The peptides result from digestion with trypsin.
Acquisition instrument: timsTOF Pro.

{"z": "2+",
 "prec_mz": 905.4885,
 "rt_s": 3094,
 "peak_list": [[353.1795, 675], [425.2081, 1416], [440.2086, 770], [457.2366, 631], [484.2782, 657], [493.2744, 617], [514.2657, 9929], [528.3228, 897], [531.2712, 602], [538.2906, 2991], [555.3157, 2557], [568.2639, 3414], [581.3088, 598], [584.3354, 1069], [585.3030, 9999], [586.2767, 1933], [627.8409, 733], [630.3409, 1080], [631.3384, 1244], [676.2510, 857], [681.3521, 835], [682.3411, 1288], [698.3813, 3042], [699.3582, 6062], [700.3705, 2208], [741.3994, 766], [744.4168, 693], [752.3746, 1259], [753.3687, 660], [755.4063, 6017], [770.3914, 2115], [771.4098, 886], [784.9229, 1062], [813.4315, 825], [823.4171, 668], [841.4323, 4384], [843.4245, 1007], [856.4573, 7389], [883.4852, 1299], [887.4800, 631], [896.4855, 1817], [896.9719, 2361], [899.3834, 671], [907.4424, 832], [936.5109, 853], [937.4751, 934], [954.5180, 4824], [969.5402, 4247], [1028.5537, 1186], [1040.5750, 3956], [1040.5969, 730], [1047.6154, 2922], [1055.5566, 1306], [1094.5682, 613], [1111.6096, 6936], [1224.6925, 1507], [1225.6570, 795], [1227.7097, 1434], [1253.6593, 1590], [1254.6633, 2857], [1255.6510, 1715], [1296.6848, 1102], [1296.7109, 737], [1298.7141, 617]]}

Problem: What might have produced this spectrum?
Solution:
- ELQSQIAAITGIAPGGQR, 0.99

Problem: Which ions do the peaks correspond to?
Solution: 353.1795 b3-H2O, 440.2086 b4-H2O, 457.2366 internal-LQSQ, 514.2657 y5, 568.2639 b5-H2O, 585.3030 y6, 586.2767 b5, 681.3521 b6-H2O, 682.3411 b6-NH3, 698.3813 y7, 699.3582 b6, 752.3746 b7-H2O, 753.3687 b7-NH3, 755.4063 y8, 770.3914 b7, 823.4171 b8-H2O, 841.4323 b8, 856.4573 y9, 896.4855 parent-H2O++, 896.9719 parent-NH3++, 936.5109 b9-H2O, 937.4751 b9-NH3, 954.5180 b9, 969.5402 y10, 1040.5750 y11, 1055.5566 b10, 1094.5682 b11-H2O, 1111.6096 y12, 1224.6925 y13, 1225.6570 b12, 1296.7109 b13

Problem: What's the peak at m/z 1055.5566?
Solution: m/z 1055.5566 = b10; the first 10 residues (ELQSQIAAIT), charge 1+.